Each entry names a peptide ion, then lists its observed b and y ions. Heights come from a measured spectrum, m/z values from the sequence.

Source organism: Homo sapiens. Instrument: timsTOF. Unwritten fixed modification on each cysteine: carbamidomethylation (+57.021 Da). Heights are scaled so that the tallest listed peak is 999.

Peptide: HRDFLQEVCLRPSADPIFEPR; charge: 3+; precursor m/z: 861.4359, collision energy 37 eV
409.194 | 932 b3,
758.420 | 590 y6,
912.944 | 818 b15²⁺,
944.484 | 999 y8,
1014.023 | 619 y17²⁺,
1156.068 | 219 b19²⁺

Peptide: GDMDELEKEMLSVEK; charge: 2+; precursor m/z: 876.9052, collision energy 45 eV
375.224 | 486 y3,
419.123 | 904 b4,
462.256 | 972 y4,
548.166 | 999 b5,
575.340 | 135 y5,
661.250 | 742 b6,
706.380 | 904 y6,
790.292 | 648 b7,
835.423 | 594 y7,
1047.430 | 985 b9,
1092.561 | 297 y9,
1205.645 | 985 y10,
1291.554 | 567 b11

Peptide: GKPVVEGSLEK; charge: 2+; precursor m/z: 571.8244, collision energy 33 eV
382.245 | 522 b4,
533.293 | 469 y5,
610.356 | 999 b6,
662.336 | 386 y6,
761.404 | 220 y7,
860.472 | 431 y8,
957.525 | 500 y9

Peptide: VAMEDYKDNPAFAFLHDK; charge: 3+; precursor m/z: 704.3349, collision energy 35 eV
262.140 | 601 y2,
399.199 | 760 y3,
431.196 | 636 b4,
512.283 | 465 y4,
523.277 | 806 y9²⁺,
533.729 | 999 b9²⁺,
580.298 | 159 y10²⁺,
659.351 | 443 y5,
701.859 | 840 y12²⁺,
730.388 | 885 y6,
840.904 | 272 y14²⁺,
877.457 | 227 y7,
948.494 | 738 y8,
952.408 | 545 b8,
970.946 | 760 y16²⁺,
982.946 | 726 b17²⁺,
1066.451 | 885 b9,
1163.504 | 500 b10,
1402.711 | 726 y12

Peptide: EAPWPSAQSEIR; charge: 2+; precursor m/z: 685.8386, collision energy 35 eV
484.219 | 553 b4,
504.278 | 605 y4,
632.336 | 636 y5,
668.304 | 530 b6,
703.373 | 507 y6,
790.405 | 689 y7,
867.400 | 98 b8,
887.458 | 999 y8,
954.432 | 98 b9,
1073.537 | 295 y9,
1170.590 | 136 y10

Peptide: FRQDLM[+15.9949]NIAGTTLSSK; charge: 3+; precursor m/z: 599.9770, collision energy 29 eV
321.177 | 494 y3,
404.195 | 391 b6²⁺,
461.216 | 608 b7²⁺,
496.275 | 396 y10²⁺,
626.334 | 505 y12²⁺,
660.346 | 168 b5,
693.378 | 999 y7,
764.415 | 125 y8,
807.382 | 212 b6,
877.499 | 657 y9,
921.425 | 396 b7,
991.542 | 434 y10

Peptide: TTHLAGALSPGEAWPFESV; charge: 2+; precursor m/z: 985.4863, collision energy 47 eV
578.282 | 999 y5,
581.304 | 471 b6,
652.341 | 549 b7,
764.361 | 281 y6,
765.425 | 338 b8,
835.398 | 528 y7,
852.457 | 464 b9,
1118.515 | 246 y10,
1135.574 | 345 b12,
1205.547 | 366 y11,
1392.691 | 70 b14,
1489.743 | 77 b15

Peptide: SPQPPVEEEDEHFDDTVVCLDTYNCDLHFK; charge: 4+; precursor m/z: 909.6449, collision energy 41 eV
313.151 | 541 b3,
431.240 | 549 y3,
544.324 | 108 y4,
548.748 | 966 y8²⁺,
599.271 | 333 y9²⁺,
606.325 | 466 b6,
656.785 | 791 y10²⁺,
659.351 | 608 y5,
713.327 | 833 y11²⁺,
819.382 | 233 y6,
842.877 | 866 y13²⁺,
864.410 | 258 b8,
876.355 | 450 b15²⁺,
933.425 | 483 y7,
976.413 | 558 b17²⁺,
1025.948 | 649 b18²⁺,
1096.488 | 566 y8,
1105.963 | 591 b19²⁺,
1108.479 | 882 b10,
1197.536 | 999 y9,
1312.563 | 341 y10,
1585.677 | 166 y12